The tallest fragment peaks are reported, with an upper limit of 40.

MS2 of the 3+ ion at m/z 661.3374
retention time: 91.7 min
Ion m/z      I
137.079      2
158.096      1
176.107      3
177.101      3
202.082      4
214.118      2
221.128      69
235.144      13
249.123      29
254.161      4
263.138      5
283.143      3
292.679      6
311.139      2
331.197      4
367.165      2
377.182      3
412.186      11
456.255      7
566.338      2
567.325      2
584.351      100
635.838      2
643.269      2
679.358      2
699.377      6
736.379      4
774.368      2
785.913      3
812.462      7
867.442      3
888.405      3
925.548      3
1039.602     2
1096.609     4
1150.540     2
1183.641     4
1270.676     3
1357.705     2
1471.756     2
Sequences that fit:
1) TFYVNSSSGNILDPRPSK | almost certain, 99%
Calculated mass: 1980.9905 Da
Explained intensity: 91%
Cleavages seen: 12 of 17
Order taken from the database: T1-F2, G9-N10, P14-R15, P16-K18
Ion assignments: internal NS 202.082; internal VN 214.118; a2 221.128; internal YV-CO 235.144; b2 249.123; internal PR 254.161; internal YV 263.138; internal FY-CO 283.143; y5++ 292.679; internal FY 311.139; y3 331.197; internal YVN 377.182; b3 412.186; y5-H2O 566.338; y5-NH3 567.325; y5 584.351; y12++ 635.838; y13++ 679.358; y6 699.377; y14++ 736.379; y15++ 785.913; y7 812.462; y16++ 867.442; y8 925.548; y10 1096.609; y11 1183.641; y12 1270.676; y13 1357.705; y14 1471.756

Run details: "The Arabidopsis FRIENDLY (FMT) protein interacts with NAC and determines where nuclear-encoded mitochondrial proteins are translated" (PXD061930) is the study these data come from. Sampled organism(s): Arabidopsis thaliana. Sample details: material: seedlings; time: 8 days growth, 6 h biotin labelling; medium: liquid medium; extract: streptavidin-purified biotinylated proteins, on-bead trypsin digest. Digestion enzyme: trypsin. What were the spectra measured on? Q Exactive Plus.